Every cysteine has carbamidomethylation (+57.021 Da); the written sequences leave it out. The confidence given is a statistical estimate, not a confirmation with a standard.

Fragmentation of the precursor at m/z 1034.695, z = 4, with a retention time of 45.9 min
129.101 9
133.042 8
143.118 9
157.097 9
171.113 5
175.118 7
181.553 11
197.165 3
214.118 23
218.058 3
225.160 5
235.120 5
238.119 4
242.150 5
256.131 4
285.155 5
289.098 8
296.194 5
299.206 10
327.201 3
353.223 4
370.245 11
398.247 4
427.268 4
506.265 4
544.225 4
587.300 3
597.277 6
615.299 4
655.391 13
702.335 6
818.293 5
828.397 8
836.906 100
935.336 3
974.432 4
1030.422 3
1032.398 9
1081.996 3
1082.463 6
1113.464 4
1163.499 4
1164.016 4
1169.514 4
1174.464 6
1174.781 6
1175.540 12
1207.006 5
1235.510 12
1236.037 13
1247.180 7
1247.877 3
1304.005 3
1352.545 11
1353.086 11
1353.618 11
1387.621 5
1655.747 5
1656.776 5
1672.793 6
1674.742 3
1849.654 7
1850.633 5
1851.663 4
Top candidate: GVGLAGCPSACQCNPHGSYGGTCDPATGQCSCRPGVGGLR (prob. 90%)
Monoisotopic mass: 4134.7394 Da
Matched intensity: 59%
Backbone bonds with an ion: 13 of 39
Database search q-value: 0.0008
Protein: Agrin (AGRN, O00468)
Neutral mass: 4134.751 Da
Order taken from the database: G1-V2, G6-C7, P8-G17, G20-T22, C23-D24, P25-T27, G28-R33, P34-L39
Peak identities:
836.906,y16 2+
214.118,b3
655.391,y7
370.245,a5
299.206,a4
157.097,b2
129.101,a2
143.118,int GL-CO
289.098,int CQ
133.042,imm. C(cam)
828.397,y16-NH3 2+
175.118,y1
1672.793,y16
597.277,b7-H2O
702.335,y13 2+
171.113,int GL
235.120,int PH
242.150,int GLA
1655.747,y16-NH3
1207.006,y23 2+
1163.499,y22 2+
238.119,int PSA-H2O
398.247,b5
256.131,int PSA
974.432,y18 2+
615.299,b7
587.300,a7
1030.422,parent-NH3 4+
1081.996,y21 2+
327.201,b4
218.058,int GC

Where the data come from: This sample is of Homo sapiens origin. Enzyme: trypsin. The measurements used Orbitrap Eclipse as the mass spectrometer and HCD for fragmentation.